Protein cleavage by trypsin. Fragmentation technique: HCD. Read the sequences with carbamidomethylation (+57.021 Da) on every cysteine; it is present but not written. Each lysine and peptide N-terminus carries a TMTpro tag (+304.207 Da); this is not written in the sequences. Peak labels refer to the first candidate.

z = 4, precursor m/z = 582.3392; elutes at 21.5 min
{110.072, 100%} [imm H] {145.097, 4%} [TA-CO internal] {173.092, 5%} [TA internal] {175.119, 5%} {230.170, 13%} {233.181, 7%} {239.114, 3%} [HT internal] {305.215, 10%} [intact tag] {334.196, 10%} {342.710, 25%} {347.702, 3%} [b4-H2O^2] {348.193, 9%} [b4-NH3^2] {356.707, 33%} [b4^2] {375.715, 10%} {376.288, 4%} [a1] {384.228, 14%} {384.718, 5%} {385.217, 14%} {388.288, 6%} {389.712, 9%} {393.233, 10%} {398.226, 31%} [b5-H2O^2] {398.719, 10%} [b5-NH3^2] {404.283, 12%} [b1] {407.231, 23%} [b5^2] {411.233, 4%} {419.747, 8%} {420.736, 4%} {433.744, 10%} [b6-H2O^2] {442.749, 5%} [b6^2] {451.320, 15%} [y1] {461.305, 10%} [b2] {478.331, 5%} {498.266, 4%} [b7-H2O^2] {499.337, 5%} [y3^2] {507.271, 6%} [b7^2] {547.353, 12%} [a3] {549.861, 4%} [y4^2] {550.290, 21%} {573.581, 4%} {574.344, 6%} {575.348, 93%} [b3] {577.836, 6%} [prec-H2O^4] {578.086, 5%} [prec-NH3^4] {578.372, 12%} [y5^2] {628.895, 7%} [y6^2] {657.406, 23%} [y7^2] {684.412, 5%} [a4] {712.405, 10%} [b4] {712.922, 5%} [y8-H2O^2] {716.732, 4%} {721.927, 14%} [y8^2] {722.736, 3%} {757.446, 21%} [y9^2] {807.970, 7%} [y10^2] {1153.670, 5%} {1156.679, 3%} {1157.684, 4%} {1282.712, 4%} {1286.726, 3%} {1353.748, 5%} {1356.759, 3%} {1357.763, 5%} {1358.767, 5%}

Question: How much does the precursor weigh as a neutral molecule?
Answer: M = (m/z − 1.00728) × 4 = 2325.328 Da.

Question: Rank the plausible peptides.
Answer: VGNHTAEGTGTNKK (99%)

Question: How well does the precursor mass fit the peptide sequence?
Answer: The m/z should be 582.3378 in theory, so the error is +2.3 ppm.

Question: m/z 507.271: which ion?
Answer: m/z 507.271 is labelled b7^2, which refers to the first 7 residues (VGNHTAE), charge 2+.

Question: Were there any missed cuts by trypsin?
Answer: Missed cleavage count: 1; located after K13.

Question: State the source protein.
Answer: Double-stranded RNA-binding protein Staufen homolog 1 (STAU1, O95793, Homo sapiens), residues 325 to 338.